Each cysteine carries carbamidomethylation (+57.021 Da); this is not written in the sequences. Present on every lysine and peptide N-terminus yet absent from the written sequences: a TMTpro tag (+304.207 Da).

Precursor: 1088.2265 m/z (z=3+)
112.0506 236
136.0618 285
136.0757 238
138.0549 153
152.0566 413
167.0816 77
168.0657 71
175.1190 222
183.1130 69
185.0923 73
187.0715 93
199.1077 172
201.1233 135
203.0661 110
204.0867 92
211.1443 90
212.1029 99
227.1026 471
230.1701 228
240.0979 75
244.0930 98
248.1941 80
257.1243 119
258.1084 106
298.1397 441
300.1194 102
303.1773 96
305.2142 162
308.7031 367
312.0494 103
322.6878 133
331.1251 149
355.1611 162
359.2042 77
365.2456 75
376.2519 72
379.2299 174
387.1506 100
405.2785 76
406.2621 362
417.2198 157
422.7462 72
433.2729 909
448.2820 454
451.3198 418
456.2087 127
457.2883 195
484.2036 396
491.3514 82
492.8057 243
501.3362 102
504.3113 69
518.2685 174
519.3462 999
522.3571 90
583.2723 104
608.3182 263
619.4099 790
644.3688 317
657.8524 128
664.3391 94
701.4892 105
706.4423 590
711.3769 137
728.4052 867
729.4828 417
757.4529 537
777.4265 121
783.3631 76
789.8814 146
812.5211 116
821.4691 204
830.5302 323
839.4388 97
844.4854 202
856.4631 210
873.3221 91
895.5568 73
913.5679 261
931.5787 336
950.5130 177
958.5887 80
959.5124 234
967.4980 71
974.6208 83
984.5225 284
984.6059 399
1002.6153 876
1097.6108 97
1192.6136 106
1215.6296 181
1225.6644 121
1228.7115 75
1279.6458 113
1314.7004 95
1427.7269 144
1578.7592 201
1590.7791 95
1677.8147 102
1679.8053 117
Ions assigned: 175.1190 y1 +R, 303.1773 y2 +Q, 417.2198 y3 +N, 518.2685 y4 +T, 728.4052 y6 +PL, 856.4631 y7 +Q, 984.5225 y8 +Q, 1097.6108 y9 +I, 1225.6644 y10 +Q, 1427.7269 y12 +SD, 1590.7791 y13 +Y, 1677.8147 y14 +S, 433.2729 b1 +Q, 644.3688 b3 +PN, 757.4529 b4 +I, 844.4854 b5 +S, 959.5124 b6 +D, 1215.6296 b8 +QQ, 1314.7004 b9 +V, 711.3769 y6-17, 839.4388 y7-17, 967.4980 y8-17, 405.2785 a1, 331.1251 int(SDQ), 136.0757 immonium Y, 305.2142 intact tag
Peptide call: QPNISDQQVSALSYSDQIQQPLTNQR [very strong, 99%]
Modifications: only the fixed ones | Formula: C132[13C]7H225N39[15N]2O49 | Theoretical neutral mass: 3261.6550 Da | Matched intensity: 28% | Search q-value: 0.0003 | From protein: Isoform 1 of Dual specificity tyrosine-phosphorylation-regulated kinase 1A (DYRK1A, Q13627-2) | Position in protein: 45-70 | Neutral mass: 3261.658 Da | Order not shown by the fragments: P2-N3, S10-L12, S15-D16, P21-L22

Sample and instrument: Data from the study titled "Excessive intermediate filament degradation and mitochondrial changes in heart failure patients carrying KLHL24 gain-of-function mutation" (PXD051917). Taxonomy: Homo sapiens. For digestion, trypsin was used. Note that the data were acquired on Orbitrap Exploris 480 with HCD fragmentation.